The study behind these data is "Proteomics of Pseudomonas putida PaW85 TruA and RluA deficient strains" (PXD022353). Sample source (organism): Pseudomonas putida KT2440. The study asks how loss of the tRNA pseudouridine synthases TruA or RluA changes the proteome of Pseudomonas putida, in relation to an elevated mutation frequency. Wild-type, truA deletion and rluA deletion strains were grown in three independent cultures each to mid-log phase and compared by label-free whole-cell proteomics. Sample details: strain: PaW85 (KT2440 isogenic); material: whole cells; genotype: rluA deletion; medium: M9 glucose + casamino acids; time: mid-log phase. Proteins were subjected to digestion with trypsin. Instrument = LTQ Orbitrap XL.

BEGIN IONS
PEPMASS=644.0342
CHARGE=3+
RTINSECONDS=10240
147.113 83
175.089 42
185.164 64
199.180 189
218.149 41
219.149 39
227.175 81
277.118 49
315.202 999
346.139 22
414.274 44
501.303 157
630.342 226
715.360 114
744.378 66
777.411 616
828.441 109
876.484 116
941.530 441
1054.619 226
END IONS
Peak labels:
147.11	y(1) +K
218.15	y(2) +A
315.20	y(3) +P
414.27	y(4) +V
501.30	y(5) +S
630.34	y(6) +E
777.41	y(7) +F
876.48	y(8) +V
227.18	b(2) +IL
941.53	b(9)
1054.62	b(10) +L
199.18	a(2)
277.12	int(FE)
Interpretation: ILSKLEAGELVFESVPAK (confident, 99%)
Modified residues: none | Bonds covered: 10 of 17 | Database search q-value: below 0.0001 | Protein match: Gluconate 2-dehydrogenase gamma subunit (PP_3384, Q88HH4) | Location: 166-183 | Organism: Pseudomonas putida